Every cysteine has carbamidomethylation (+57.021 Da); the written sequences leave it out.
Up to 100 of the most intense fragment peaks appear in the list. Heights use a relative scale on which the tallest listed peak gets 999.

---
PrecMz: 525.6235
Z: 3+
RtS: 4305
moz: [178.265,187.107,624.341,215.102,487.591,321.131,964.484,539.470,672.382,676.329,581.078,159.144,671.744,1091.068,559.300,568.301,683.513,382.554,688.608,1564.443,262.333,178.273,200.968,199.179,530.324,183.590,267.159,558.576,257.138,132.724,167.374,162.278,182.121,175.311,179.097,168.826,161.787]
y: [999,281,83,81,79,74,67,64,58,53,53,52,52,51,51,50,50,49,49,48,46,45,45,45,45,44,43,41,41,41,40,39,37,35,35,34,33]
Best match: DVILGLEYLHFQK (prob. 0.90)
Mods: none; Elemental formula: C75H115N17O20; Calculated monoisotopic mass: 1573.8504 Da; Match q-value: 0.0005; Source protein: calcium/calmodulin-dependent protein kinase (CAMKK1, A0A2I3MXN9); Protein positions: 285-297; Precursor neutral mass: 1573.849 Da; Residues whose order the peaks leave open: D1-V2, L4-L6, E7-Y8, H10-K13
Interpreted peaks:
y4: 559.300
y5 +L: 672.382
y7 +EY: 964.484
y10^2+ +LGL: 624.341
b2 +DV: 215.102
a2: 187.107

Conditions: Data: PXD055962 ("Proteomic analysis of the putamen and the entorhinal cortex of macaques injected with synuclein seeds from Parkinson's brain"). The sample: organism: Papio (baboon). Digestion enzyme: trypsin. MS instrument: Orbitrap Fusion Lumos | fragmentation: HCD.